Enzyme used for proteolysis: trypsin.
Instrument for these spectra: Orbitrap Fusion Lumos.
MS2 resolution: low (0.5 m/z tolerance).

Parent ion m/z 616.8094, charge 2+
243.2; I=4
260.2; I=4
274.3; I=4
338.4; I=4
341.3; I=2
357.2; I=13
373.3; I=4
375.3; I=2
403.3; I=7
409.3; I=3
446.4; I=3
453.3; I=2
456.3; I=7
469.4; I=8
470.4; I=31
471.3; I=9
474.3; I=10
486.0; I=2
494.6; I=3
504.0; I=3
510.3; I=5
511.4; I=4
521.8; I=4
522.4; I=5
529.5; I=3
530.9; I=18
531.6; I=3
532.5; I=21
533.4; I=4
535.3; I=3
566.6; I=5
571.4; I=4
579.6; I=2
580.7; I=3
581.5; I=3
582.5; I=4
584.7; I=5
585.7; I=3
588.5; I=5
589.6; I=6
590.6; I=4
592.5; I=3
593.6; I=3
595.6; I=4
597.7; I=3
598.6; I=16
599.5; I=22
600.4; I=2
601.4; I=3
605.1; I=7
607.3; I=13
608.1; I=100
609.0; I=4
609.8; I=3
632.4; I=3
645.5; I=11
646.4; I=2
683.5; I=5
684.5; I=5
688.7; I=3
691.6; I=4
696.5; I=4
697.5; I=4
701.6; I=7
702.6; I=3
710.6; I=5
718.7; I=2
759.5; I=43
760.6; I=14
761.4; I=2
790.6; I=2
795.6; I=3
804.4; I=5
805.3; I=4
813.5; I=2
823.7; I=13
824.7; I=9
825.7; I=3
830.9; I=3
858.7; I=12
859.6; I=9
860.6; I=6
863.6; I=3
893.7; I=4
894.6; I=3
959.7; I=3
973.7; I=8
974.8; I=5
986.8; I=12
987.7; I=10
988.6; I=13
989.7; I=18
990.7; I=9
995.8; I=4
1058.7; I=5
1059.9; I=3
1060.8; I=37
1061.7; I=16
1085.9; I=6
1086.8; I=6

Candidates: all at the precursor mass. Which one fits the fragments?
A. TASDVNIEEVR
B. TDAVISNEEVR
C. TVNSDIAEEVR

Answer: A
b and y ions matched: 18 for A, 9 for B and 8 for C.

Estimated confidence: 0.99
Peak identities:
608.1: parent-H2O++
759.5: y6
1060.8: y9
532.5: y4
530.9: y9++
1061.7: y9 iso1
760.6: y6 iso1
357.2: b4-H2O
858.7: y7
645.5: y5
474.3: b5
973.7: y8
701.6: b7
456.3: b5-H2O
403.3: y3
974.8: y8 iso1
588.5: b6
684.5: b7-NH3
683.5: b7-H2O
1058.7: b10
571.4: b6-NH3
533.4: y4 iso1
274.3: y2
260.2: b3
1059.9: b10 iso1
959.7: b9
702.6: b7 iso1
646.4: y5 iso1
813.5: b8-NH3
375.3: b4